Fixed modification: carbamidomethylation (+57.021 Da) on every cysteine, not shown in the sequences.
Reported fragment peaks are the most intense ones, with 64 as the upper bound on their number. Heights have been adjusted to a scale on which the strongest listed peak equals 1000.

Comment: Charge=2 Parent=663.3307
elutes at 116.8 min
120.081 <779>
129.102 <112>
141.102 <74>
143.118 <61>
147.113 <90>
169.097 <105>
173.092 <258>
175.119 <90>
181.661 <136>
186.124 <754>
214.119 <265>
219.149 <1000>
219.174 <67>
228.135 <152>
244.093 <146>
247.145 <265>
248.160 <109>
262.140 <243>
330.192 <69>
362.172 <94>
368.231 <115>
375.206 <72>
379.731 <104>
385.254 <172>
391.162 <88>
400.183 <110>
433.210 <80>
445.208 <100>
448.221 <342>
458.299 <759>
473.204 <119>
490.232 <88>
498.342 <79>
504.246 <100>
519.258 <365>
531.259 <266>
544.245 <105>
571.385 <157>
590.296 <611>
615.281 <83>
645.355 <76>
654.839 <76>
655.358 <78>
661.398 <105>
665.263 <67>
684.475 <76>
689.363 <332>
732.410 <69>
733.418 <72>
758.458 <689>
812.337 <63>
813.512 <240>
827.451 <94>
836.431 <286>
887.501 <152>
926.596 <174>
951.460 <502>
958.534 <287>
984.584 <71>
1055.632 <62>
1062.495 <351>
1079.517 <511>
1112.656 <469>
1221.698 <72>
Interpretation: FVQDFVAAWDK
Est. probability: 99%
Close rivals: none
Chemical formula: C64H88N14O17; Theoretical neutral mass: 1324.6452 Da; Error: +1.3 ppm; Share of listed intensity explained: 50%; Cleavages seen: 9 of 10; Protein: Catalase-peroxidase (katG, P9WIE5); Precursor neutral mass: 1324.647 Da; Residues whose order the peaks leave open: F1-V2
Fragment ions:
120.081 <779> F immonium
129.102 <112> y1-H2O
141.102 <74> ?
143.118 <61> ?
147.113 <90> y1
169.097 <105> ?
173.092 <258> ?
175.119 <90> ?
181.661 <136> ?
186.124 <754> ?
214.119 <265> ?
219.149 <1000> a2
219.174 <67> ?
228.135 <152> int. VQ
244.093 <146> int. QD
247.145 <265> b2
248.160 <109> ?
262.140 <243> y2
330.192 <69> ?
362.172 <94> int. DFV
368.231 <115> ?
375.206 <72> b3
379.731 <104> ?
385.254 <172> ?
391.162 <88> int. QDF
400.183 <110> ?
433.210 <80> int. DFVA
445.208 <100> ?
448.221 <342> y3
458.299 <759> ?
473.204 <119> b4-NH3
490.232 <88> b4
498.342 <79> ?
504.246 <100> ?
519.258 <365> y4
531.259 <266> y9-H2O 2+
544.245 <105> ?
571.385 <157> ?
590.296 <611> y5
615.281 <83> ?
645.355 <76> ?
654.839 <76> ?
655.358 <78> ?
661.398 <105> ?
665.263 <67> ?
684.475 <76> ?
689.363 <332> y6
732.410 <69> ?
733.418 <72> ?
758.458 <689> ?
812.337 <63> ?
813.512 <240> ?
827.451 <94> ?
836.431 <286> y7
887.501 <152> ?
926.596 <174> ?
951.460 <502> y8
958.534 <287> ?
984.584 <71> ?
1055.632 <62> ?
1062.495 <351> y9-NH3
1079.517 <511> y9
1112.656 <469> ?
1221.698 <72> ?
Further peaks fit a co-eluting peptide: NVGEIELLPITK (2+), giving b2 at 214.119, y2 at 248.160, b4 at 400.183, y4 at 458.299, y5 at 571.385, y7 at 813.512, y8 at 926.596, y9 at 1055.632, y10 at 1112.656

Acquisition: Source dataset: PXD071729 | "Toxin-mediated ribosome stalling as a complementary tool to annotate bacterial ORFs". The sample was prepared from Mycobacterium tuberculosis H37Rv. Digested with trypsin. Instrument of acquisition: Orbitrap Eclipse.